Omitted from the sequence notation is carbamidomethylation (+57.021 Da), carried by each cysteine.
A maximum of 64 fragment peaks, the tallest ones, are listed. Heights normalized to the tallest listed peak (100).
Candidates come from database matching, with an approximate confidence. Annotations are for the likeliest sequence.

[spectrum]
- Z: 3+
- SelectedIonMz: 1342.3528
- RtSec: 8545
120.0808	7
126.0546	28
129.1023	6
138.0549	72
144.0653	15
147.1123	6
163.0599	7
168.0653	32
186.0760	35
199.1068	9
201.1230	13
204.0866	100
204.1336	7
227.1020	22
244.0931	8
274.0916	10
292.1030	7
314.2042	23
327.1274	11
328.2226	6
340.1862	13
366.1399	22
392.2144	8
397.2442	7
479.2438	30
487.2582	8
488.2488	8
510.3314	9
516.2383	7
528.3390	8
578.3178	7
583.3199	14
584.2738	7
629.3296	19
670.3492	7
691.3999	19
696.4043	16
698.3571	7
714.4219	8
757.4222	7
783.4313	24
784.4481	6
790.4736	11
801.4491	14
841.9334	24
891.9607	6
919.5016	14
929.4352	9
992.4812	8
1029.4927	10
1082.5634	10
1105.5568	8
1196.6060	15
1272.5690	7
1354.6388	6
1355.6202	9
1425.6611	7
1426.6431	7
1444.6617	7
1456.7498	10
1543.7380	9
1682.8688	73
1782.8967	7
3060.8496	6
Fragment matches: 147.1123 [y1] | 204.1336 [y2] | 392.2144 [y4] | 479.2438 [y5] | 578.3178 [y6] | 691.3999 [y7] | 790.4736 [y8] | 919.5016 [y9] | 1082.5634 [y10] | 1196.6060 [y11] | 1456.7498 [y13] | 1682.8688 [y15] | 841.9334 [y15²⁺] | 201.1230 [b2] | 314.2042 [b3] | 528.3390 [b5] | 714.4219 [b6] | 801.4491 [b7] | 129.1023 [y1-H2O] | 510.3314 [b5-H2O] | 696.4043 [b6-H2O] | 783.4313 [b7-H2O] | 328.2226 [int LLT] | 340.1862 [int PEL] | 488.2488 [int LTWS] | 629.3296 [int PPSSFI] | 120.0808 [imm F]
Leading candidate: TVLLTWSPPSSFINGEVNETAVPELFNYEVLVSSTGK
Conf.: 0.90
Mods: none | Chemical formula: C184H282N42O59 | Calculated mass: 4024.0357 Da | Mass error: +0.2 ppm | Share of listed intensity explained: 42% | Backbone bonds with an ion: 17 of 36 | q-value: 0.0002 | Protein match: Fibronectin type-III domain-containing protein 3A (Fndc3a, Q8BX90) | Protein positions: 281-317 | Residues whose order the peaks leave open: T1-V2, L4-T5, P8-V22, P23-E24, L25-F26, S34-T35

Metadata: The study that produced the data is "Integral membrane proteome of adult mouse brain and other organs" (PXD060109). The sample was prepared from Mus musculus. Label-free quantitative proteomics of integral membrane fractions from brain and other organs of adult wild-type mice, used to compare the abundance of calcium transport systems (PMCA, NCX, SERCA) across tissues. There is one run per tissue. Sample conditions: genotype: wild type; material: intestine; extract: integral membrane fraction (carbonate-extracted); time: adult. Digestion was done with trypsin.